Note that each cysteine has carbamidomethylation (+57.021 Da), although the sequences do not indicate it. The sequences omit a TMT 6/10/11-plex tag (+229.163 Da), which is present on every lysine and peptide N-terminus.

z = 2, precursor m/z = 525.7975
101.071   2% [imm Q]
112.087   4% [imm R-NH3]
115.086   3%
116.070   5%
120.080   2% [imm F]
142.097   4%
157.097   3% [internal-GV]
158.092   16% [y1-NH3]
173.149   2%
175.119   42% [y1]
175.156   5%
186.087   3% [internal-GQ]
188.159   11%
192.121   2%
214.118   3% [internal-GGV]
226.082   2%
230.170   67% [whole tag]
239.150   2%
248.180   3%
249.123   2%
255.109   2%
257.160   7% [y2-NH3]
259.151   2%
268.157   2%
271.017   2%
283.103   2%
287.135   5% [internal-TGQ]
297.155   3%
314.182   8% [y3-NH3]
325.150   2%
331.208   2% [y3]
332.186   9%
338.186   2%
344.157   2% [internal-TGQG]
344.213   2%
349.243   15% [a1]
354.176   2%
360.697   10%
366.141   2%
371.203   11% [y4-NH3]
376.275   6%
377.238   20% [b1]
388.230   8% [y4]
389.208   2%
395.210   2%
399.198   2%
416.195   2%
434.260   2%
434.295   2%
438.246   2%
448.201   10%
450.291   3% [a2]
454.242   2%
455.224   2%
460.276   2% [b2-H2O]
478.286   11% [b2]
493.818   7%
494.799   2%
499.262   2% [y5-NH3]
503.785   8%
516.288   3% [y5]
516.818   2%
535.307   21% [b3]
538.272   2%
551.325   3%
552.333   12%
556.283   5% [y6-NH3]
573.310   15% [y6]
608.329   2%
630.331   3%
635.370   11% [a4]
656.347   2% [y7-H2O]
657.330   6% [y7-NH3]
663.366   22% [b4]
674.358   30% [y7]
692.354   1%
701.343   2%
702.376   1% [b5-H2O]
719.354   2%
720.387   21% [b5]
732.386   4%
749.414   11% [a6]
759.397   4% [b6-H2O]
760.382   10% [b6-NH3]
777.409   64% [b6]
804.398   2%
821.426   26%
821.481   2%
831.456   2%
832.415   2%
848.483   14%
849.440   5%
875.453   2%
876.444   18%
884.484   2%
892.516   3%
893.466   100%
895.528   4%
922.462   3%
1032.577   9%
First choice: FTGQGGVR 99%
Modifications: only the fixed ones | Elemental formula: C43[13C]4H76N13[15N]O13 | Calculated monoisotopic mass: 1049.5821 Da | Precursor mass error: -1.6 ppm | Matched intensity: 57% | Bond coverage: 7 of 7 | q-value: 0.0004 | From protein: Uromodulin (Umod, Q91X17) | Protein positions: 206-213 | Taxon: Mus musculus | Neutral mass: 1049.580 Da

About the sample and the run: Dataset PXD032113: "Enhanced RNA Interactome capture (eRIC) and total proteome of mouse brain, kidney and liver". The sample was prepared from Mus musculus. Sample conditions: strain: C57BL/6J; genotype: wild type. Digestion: trypsin. The instrument in this experiment was Orbitrap Fusion Lumos.